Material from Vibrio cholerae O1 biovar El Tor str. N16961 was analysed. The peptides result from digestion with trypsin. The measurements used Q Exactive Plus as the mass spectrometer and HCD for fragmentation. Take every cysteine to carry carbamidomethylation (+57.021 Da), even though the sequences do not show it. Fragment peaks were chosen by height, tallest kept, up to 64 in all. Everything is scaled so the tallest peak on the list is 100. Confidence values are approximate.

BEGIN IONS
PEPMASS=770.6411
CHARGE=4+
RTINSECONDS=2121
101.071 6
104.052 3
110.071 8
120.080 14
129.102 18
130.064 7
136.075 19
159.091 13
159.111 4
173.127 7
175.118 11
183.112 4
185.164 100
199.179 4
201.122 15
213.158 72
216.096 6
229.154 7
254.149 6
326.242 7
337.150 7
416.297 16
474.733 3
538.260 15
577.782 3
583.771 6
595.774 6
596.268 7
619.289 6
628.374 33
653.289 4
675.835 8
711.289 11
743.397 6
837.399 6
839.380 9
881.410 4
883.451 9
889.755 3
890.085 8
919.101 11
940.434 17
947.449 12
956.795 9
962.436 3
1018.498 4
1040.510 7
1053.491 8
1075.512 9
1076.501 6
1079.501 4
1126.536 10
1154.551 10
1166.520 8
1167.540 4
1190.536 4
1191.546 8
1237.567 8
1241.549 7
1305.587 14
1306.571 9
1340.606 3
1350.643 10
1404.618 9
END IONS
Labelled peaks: 101.071 is immonium Q | 104.052 is immonium M | 110.071 is immonium H | 173.127 is int(LS-CO) | 175.118 is y1 | 183.112 is int(LS-H2O) | 185.164 is a2 | 201.122 is int(LS) | 213.158 is b2 | 216.096 is int(SQ) | 326.242 is b3 | 416.297 is y3 | 538.260 is y10++ | 595.774 is y11++ | 628.374 is y5 | 653.289 is y12++ | 743.397 is y6 | 889.755 is y25+++ | 890.085 is y25+++ M+1 | 947.449 is y8 | 1018.498 is y9 | 1040.510 is y19++ | 1075.512 is y10 | 1126.536 is y21++ | 1190.536 is y11 | 1305.587 is y12 | 1404.618 is y13
Top hit: VILSASQEGDHIQLAIVDDGAGM[Oxidation]DPDKLR (firm)
Elemental formula: C130H215N37O47S; Calculated mass: 3078.5292 Da; Matched intensity: 57%; Cleavages seen: 15 of 28; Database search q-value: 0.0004; Protein: Chemotaxis protein CheA (VC_2063, Q9KQD7); Location: 534-562; Protein's organism: Vibrio cholerae; Residues the ladder does not order: V1-I2, A5-E8, G9-D10, H11-I16, G22-M23, P25-D26, K27-L28